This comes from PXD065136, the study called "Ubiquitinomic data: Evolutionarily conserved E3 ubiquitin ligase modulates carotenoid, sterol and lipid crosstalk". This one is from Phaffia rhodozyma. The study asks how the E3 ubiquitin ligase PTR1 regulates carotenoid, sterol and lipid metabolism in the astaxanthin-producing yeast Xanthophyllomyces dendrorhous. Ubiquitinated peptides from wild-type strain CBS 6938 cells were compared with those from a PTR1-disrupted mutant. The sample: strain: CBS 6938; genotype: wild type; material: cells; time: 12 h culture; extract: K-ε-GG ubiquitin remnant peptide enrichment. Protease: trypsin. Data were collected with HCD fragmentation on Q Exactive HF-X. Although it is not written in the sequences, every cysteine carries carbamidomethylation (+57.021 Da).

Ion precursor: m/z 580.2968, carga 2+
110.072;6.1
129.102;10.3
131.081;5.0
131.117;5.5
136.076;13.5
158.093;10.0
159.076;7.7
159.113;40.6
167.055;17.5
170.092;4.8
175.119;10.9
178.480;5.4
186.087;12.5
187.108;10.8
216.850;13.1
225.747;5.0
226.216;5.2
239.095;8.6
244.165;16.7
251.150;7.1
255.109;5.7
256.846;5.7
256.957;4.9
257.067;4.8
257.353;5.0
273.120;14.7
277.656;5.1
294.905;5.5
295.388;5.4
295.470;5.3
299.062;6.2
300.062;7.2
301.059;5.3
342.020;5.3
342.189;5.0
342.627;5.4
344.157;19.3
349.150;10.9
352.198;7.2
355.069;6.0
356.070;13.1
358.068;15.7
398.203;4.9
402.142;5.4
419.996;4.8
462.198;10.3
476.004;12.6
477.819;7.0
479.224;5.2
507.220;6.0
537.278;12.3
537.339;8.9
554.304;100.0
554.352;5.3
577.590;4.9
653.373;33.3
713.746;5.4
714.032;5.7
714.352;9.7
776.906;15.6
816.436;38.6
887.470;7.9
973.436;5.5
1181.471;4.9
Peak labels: 131.081 a(2), 136.076 imm(Y), 158.093 y(1)-NH3, 159.076 b(2), 175.119 y(1), 186.087 int(AN), 255.109 b(3)-H2O, 273.120 b(3), 277.656 y(5) 2+, 342.189 y(3)-H2O, 344.157 b(4), 349.150 int(NAY), 479.224 a(5), 507.220 b(5), 537.278 y(5)-NH3, 554.304 y(5), 653.373 y(6), 816.436 y(7), 887.470 y(8)
Sequence: SANAYVPPNAR
ID confidence: very strong, 99%
Modified residues: none; Formula: C50H78N16O16; Precursor error: +0.8 ppm; Matched intensity: 46%; Bond coverage: 6 of 10; Protein: Protein interacting with poly(A)-binding protein (A0A0F7SFX8); Residues: 420-430; Protein's organism: Phaffia rhodozyma; Observed mass: 1158.579 Da